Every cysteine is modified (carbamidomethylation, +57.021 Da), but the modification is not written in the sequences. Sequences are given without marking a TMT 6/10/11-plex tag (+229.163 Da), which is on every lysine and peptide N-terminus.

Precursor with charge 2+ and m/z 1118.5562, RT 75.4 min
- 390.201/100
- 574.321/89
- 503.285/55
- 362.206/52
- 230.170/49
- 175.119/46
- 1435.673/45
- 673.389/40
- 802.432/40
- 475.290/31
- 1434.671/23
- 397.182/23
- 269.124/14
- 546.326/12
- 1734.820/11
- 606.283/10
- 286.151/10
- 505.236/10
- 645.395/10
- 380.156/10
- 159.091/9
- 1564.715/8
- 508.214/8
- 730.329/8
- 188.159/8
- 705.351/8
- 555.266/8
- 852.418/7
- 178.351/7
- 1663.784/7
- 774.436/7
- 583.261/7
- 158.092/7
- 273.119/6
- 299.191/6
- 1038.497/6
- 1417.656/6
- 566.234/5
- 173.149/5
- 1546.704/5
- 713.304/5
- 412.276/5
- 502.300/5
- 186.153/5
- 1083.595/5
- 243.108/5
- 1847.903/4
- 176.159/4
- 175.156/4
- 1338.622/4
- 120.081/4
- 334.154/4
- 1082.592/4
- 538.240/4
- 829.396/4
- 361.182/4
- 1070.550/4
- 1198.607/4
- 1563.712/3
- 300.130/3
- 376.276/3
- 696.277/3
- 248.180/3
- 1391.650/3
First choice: CIAVEPGNQWFVTGSADR [high, 99%]
Modifications: only the fixed ones
Chemical formula: C95[13C]4H151N26[15N]O30S
Precursor mass error: +1.5 ppm
Cleavages seen: 13 of 17
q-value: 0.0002
Residues the ladder does not order: P6-N8, G14-S15, A16-D17
Fragment ions: b1 at 390.20 | b3 at 574.32 | b2 at 503.29 | a1 at 362.21 | whole tag at 230.17 | y1 at 175.12 | b4 at 673.39 | b5 at 802.43 | a2 at 475.29 | y13 at 1434.67 | int PGNQ at 397.18 | int PGN at 269.12 | a3 at 546.33 | y6 at 606.28 | y5 at 505.24 | a4 at 645.40 | Imm-W at 159.09 | int PGNQWF at 730.33 | y7 at 705.35 | y8 at 852.42 | a5 at 774.44 | int PGNQW at 583.26 | y1-NH3 at 158.09 | y2-NH3 at 273.12 | y9 at 1038.50 | y13-NH3 at 1417.66 | int NQ at 243.11 | Imm-F at 120.08 | int WF at 334.15 | y3 at 361.18 | b8 at 1070.55 | b9 at 1198.61 | y14 at 1563.71 | int GNQ at 300.13

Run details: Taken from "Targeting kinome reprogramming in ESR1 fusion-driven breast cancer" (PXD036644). Organisms in this study: Homo sapiens and Mus musculus. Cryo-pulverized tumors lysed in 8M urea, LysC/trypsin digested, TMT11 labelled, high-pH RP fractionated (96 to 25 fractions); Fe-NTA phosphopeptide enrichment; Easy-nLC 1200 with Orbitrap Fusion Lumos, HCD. The sample: material: patient-derived xenograft tumor; clinical group: ER-positive breast cancer; fraction: 04. Peptides were produced with trypsin as the protease. Fragmentation: HCD.